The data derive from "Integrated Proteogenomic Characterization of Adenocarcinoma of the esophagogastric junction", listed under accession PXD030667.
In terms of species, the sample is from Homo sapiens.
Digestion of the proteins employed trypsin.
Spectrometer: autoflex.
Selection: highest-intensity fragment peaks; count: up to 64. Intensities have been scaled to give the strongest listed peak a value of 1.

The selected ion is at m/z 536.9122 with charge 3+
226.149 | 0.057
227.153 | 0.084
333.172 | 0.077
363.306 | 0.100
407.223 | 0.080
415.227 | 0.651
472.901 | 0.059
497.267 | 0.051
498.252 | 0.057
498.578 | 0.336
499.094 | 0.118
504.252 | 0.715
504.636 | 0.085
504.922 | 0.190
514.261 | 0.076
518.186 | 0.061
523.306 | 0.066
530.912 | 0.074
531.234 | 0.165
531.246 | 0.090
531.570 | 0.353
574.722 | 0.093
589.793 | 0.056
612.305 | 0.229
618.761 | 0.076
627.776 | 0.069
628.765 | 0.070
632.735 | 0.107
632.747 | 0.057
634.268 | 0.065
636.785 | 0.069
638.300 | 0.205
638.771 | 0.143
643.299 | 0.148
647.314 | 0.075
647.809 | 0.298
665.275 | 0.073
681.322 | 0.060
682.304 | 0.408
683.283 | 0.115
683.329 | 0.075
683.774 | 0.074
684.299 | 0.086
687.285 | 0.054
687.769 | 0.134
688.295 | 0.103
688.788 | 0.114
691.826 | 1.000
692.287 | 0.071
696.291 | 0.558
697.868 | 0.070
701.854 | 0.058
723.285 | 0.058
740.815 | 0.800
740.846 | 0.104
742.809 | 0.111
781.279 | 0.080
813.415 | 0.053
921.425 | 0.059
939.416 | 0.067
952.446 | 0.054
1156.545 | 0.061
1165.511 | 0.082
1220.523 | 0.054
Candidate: KPEEES(ph)PRKDDAK
Assignment confidence: near certain, 99%
PTMs: phosphorylation on S6; Precursor mass error: -2.8 ppm; Explained intensity: 59%; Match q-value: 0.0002; Precursor neutral mass: 1607.715 Da; Order not shown by the fragments: E4-S6, P7-D10, A12-K13
Identified fragments:
691.826: y12-H3PO4++
740.815: y12++
504.252: precursor-H3PO4+++
415.227: y7++
696.291: b11++
682.304: b6-H3PO4
612.305: internal PRKDD
531.234: precursor-NH3+++
643.299: y11-H3PO4++
638.771: b10++
687.769: b11-NH3++
683.283: y11-H2O++
531.246: precursor-H2O+++ 13C
333.172: y3
514.261: y9-H3PO4++
618.761: y10-H2O++
530.912: precursor-H2O+++
683.774: y11-NH3++
692.287: y11++
627.776: y10++
1156.545: y10-H3PO4
723.285: b12-NH3++
589.793: b10-H3PO4++
687.285: b11-H2O++